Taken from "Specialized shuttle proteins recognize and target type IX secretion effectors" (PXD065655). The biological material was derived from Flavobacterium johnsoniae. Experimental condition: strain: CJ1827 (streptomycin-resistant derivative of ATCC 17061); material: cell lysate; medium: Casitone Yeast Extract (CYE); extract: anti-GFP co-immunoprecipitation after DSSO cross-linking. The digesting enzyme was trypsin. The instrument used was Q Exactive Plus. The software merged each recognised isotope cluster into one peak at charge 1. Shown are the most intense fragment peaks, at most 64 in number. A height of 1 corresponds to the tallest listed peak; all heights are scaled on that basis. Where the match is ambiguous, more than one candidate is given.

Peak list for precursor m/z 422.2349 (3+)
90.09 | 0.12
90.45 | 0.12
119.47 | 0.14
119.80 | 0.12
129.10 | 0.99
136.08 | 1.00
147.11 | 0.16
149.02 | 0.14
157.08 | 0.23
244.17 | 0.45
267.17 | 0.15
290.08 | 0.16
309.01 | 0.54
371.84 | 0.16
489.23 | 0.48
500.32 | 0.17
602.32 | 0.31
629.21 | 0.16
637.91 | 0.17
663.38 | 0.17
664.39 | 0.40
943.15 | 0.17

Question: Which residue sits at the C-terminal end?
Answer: Residue: lysine (K).

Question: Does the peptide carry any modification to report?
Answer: No modifications to list.

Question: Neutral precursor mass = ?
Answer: The expression (m/z − 1.00728) × 3 evaluates to 1263.683 Da.

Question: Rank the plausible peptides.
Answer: SGKSEIYQKPK (prob. 99%)

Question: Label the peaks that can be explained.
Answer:
- y1-H2O+, 129.10
- imm(Y), 136.08
- y1+, 147.11
- y2+, 244.17
- b5+, 489.23
- y4+, 500.32
- b6+, 602.32
- y5+, 663.38

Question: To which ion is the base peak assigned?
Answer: That peak, m/z 136.08, is imm(Y): the immonium ion of tyrosine.

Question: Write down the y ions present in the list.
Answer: y1, y2, y4 and y5.

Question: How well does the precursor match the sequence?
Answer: Calculation gives m/z 422.2347, hence an error of +0.4 ppm.

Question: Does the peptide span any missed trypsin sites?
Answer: 1, namely after K3.